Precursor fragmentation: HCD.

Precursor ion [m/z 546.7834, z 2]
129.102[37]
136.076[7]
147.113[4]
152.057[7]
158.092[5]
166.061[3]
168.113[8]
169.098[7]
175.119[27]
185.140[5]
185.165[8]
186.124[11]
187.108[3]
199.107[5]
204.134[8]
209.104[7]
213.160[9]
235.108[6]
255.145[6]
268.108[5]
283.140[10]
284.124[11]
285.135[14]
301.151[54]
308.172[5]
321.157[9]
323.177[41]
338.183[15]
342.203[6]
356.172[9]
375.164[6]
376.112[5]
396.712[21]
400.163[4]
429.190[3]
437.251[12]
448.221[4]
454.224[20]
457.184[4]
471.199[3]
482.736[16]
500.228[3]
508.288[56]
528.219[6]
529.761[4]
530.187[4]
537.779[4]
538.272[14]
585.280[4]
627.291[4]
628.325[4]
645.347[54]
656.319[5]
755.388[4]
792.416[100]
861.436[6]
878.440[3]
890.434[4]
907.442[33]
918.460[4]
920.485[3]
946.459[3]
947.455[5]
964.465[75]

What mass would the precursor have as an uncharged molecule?
1091.552 Da. Working: subtract the proton mass 1.00728 from the m/z, then multiply by 2.

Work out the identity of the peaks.
175.119 = y1 | 338.183 = y2 | 437.251 = y3 | 508.288 = y4 | 645.347 = y5 | 323.177 = y5++ | 792.416 = y6 | 396.712 = y6++ | 907.442 = y7 | 454.224 = y7++ | 964.465 = y8 | 482.736 = y8++ | 186.124 = b2 | 301.151 = b3 | 448.221 = b4 | 585.280 = b5 | 656.319 = b6 | 755.388 = b7 | 158.092 = y1-NH3 | 321.157 = y2-NH3 | 628.325 = y5-NH3 | 168.113 = b2-H2O | 169.098 = b2-NH3 | 283.140 = b3-H2O | 284.124 = b3-NH3 | 537.779 = precursor-H2O++ | 538.272 = precursor-NH3++ | 209.104 = int(HA) | 285.135 = int(FH) | 308.172 = int(HAV) | 356.172 = int(FHA) | 400.163 = int(N[Deamidated]FH) | 457.184 = int(GN[Deamidated]FH) | 471.199 = int(N[Deamidated]FHA) | 136.076 = immonium Y

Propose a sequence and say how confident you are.
KGN[Deamidated]FHAVYR
Match confidence: 0.99
Competing matches: n/a

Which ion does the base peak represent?
The peak at m/z 792.416 is y6: the last 6 residues (FHAVYR), charge 1+.

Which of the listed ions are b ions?
b2, b3, b4, b5, b6 and b7.

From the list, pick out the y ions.
y1, y2, y3, y4, y5, y6, y7 and y8.